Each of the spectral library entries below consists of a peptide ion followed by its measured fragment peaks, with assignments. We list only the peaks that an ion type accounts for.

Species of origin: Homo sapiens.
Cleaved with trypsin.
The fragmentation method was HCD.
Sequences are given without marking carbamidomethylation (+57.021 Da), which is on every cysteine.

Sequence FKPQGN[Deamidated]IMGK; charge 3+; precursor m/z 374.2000
120.08 999 imm. F
129.10 954 y1-H2O
130.09 147 y1-NH3
147.11 239 y1
186.12 162 y2-H2O
204.13 659 y2
226.12 144 PQ internal
226.15 130 KP internal
276.17 111 b2
283.14 83 PQG internal
335.17 620 y3
337.17 70 b6++
398.17 322 PQGN[Deamidated] internal
414.70 80 y8-NH3++
423.21 157 y8++
448.26 190 y4
478.75 64 y9-NH3++
487.26 218 y9++
620.31 138 y6
656.30 65 b6-NH3
673.33 99 b6
731.34 102 y7-NH3
748.37 75 y7
845.42 107 y8
Probability correct: 98%

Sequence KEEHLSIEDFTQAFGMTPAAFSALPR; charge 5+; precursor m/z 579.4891
101.07 77 imm. Q
104.05 64 imm. M
120.08 999 imm. F
141.10 76 PA-CO internal
169.10 107 PA internal
175.12 67 y1
230.11 42 TQ internal
235.11 52 FS internal
240.13 93 b2-H2O
255.15 99 y2-NH3
272.11 42 GMT-H2O internal
272.17 153 y2
290.12 46 GMT internal
385.26 146 y3
456.29 296 y4
465.26 123 y9++
483.75 44 b8++
524.25 51 b4
541.26 314 b9++
543.33 571 y5
614.80 126 b10++
637.33 62 b5
656.32 120 b11-H2O++
665.32 86 b11++
690.39 252 y6
720.34 48 b12-H2O++
729.35 89 b12++
761.43 164 y7
764.87 125 b13++
832.47 91 y8
866.91 64 b15++
929.52 302 y9
1030.57 44 y10
1081.52 90 b9
Probability correct: 99%